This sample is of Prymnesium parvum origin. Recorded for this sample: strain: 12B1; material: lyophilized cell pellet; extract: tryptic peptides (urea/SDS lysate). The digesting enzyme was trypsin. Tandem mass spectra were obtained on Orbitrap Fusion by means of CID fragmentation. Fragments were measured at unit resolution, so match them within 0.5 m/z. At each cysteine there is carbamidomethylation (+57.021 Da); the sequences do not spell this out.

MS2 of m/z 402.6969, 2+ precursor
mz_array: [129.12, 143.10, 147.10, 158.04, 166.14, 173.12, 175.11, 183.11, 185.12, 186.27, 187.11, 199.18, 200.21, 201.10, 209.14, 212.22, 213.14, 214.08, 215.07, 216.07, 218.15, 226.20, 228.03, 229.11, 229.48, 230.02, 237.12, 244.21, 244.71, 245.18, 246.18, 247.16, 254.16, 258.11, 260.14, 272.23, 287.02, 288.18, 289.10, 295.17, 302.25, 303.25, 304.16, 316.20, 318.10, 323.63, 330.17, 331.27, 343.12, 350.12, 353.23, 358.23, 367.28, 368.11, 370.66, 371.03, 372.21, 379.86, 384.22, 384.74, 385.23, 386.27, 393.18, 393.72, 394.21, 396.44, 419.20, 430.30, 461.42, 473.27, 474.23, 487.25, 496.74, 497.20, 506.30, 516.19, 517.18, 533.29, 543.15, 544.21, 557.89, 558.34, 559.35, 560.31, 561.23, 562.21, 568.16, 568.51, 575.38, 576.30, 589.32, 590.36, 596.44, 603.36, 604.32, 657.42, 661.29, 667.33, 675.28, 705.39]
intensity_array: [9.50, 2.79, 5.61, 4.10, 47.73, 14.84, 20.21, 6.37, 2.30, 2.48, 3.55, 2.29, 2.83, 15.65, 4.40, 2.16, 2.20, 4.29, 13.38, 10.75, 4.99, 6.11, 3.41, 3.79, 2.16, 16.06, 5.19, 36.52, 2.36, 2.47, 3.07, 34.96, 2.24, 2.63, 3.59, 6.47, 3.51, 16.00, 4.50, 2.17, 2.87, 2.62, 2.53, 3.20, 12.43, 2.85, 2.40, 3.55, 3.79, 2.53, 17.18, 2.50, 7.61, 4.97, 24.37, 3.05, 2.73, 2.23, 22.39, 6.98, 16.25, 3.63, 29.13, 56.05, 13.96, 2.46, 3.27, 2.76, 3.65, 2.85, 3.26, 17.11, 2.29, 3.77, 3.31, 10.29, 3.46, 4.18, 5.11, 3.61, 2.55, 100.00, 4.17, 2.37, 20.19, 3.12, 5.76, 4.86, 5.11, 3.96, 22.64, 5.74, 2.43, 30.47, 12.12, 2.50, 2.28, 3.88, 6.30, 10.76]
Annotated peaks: 147.10 is y1 +K, 244.21 is y2 +P, 430.30 is y4 +GE, 487.25 is y5 +G, 558.34 is y6 +A, 705.39 is y7 +M(ox), 353.23 is y7 2+, 247.16 is b2 +VM(ox), 318.10 is b3 +A, 561.23 is b6 +GGE, 129.12 is y1-H2O, 226.20 is y2-H2O, 229.11 is b2-H2O, 393.72 is precursor-H2O 2+, 559.35 is y6 13C, 562.21 is b6 13C
Suggested sequence: VM(ox)AGGEPK
P(correct): 99%
Alternative assignments: n/a
Theoretical neutral mass: 803.3847 Da | Precursor error: -6.8 ppm | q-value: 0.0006 | Source protein: Uncharacterized protein (AB1Y20_014575, A0AB34IES0) | Protein positions: 125-132 | Protein's organism: Prymnesium parvum | Measured neutral mass: 803.379 Da | Order taken from the database: G5-E6